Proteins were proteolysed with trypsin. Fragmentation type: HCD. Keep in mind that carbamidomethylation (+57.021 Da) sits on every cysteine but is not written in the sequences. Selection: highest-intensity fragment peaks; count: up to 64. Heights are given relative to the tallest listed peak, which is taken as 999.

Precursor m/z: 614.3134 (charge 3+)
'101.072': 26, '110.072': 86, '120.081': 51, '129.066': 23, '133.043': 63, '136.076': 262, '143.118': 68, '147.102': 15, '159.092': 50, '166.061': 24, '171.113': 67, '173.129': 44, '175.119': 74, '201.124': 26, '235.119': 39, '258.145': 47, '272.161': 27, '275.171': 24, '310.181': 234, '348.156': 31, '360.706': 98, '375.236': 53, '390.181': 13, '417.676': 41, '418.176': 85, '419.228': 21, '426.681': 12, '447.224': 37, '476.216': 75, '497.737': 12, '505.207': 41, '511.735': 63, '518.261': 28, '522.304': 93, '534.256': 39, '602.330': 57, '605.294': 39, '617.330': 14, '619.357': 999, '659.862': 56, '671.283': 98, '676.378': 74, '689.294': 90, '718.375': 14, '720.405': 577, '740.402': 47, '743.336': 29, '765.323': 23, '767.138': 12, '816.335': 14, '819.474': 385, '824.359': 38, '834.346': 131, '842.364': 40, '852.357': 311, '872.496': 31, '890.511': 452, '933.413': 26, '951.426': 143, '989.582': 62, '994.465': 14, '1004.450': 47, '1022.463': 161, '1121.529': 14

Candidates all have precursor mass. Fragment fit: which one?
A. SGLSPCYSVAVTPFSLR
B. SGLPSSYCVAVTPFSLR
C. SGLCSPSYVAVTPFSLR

C (SGLCSPSYVAVTPFSLR). Matched b and y ions per candidate: 16 for A, 15 for B and 18 for C.

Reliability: almost certain, 99%
Annotated peaks: 120.081 F immonium, 133.043 C(cam) immonium, 136.076 Y immonium, 143.118 internal GL-CO, 171.113 internal GL, 173.129 internal VT-CO, 175.119 y1, 201.124 internal VT, 258.145 b3, 272.161 internal AVT, 310.181 y5²⁺, 348.156 internal PSY, 360.706 y6²⁺, 375.236 y3, 390.181 a4, 418.176 b4, 447.224 internal PSYV, 505.207 b5, 518.261 internal PSYVA, 522.304 y4, 602.330 y5-NH3, 617.330 internal PSYVAV, 619.357 y5, 659.862 y12-H2O²⁺, 671.283 b7-H2O, 689.294 b7, 720.405 y6, 819.474 y7, 824.359 a8, 834.346 b8-H2O, 852.357 b8, 872.496 y8-H2O, 890.511 y8, 933.413 b9-H2O, 951.426 b9, 989.582 y9, 994.465 a10, 1004.450 b10-H2O, 1022.463 b10, 1121.529 b11